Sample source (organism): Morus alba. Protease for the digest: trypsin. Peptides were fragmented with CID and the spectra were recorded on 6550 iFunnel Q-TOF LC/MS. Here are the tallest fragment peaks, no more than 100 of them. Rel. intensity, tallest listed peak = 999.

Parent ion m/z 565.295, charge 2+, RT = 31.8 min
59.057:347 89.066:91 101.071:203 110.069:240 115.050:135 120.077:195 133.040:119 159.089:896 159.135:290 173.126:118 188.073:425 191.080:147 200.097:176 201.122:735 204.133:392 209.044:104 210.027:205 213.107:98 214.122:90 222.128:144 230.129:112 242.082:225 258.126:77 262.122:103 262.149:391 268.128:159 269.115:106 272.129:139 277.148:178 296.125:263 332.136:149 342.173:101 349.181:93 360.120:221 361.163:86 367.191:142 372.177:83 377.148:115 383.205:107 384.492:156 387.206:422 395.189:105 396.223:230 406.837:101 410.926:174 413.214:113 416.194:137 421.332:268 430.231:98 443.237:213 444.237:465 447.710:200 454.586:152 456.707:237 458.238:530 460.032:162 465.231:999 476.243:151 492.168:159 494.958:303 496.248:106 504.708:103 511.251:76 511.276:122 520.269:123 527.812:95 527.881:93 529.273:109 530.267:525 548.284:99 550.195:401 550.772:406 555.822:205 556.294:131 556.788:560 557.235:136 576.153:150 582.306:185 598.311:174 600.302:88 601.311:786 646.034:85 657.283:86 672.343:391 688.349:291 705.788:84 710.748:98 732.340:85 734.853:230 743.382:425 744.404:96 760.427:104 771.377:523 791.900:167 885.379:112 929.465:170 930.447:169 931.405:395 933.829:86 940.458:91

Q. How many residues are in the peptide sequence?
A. 12 residues in total.

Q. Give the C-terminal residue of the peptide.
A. That is arginine (R).

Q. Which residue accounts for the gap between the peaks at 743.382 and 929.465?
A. gap=186.083; residue=tryptophan (W); residue mass=186.079

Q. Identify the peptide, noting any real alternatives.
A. TVWAAASPGGGR
Certainty: 99%
Also possible: none close

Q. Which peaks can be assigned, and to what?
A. y5 (443.237) | y6 (530.267) | y7 (601.311) | y8 (672.343) | y9 (743.382) | y10 (929.465) | y10++ (465.231) | b2 (201.122) | b3 (387.206) | b4 (458.238) | b5 (529.273) | b6 (600.302) | b5-H2O (511.276) | b6-H2O (582.306) | a2 (173.126) | parent-H2O++ (556.294) | parent-NH3++ (556.788) | imm. W (159.089)

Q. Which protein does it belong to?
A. Osmotin (V5XVK5), residues 26 to 37.